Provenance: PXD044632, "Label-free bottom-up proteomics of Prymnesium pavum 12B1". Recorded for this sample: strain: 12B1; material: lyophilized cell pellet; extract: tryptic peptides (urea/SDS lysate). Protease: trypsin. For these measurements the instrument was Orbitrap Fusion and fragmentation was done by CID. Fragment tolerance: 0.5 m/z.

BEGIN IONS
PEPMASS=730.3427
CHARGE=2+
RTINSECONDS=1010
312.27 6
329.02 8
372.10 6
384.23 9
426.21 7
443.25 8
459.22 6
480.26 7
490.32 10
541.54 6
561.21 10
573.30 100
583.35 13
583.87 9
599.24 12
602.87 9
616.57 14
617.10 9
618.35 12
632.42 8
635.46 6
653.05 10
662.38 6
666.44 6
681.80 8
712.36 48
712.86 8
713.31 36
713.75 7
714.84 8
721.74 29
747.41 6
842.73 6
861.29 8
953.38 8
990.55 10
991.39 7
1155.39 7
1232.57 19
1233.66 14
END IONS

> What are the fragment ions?
y5 490.32; y6 561.21; b5 599.24; y12++ 617.10; y7 618.35; y8 747.41; y9 861.29; b9-NH3 953.38; y10 990.55; y10 13C 991.39; b11 1155.39; y12 1232.57; y12 13C 1233.66

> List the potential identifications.
NINQENEGAANASK
Est. probability: 0.90

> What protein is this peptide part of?
RecF/RecN/SMC N-terminal domain-containing protein (AB1Y20_023134, A0AB34JFV5), residues 836 to 849.

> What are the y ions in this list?
y5, y6, y7, y8, y9, y10 and y12.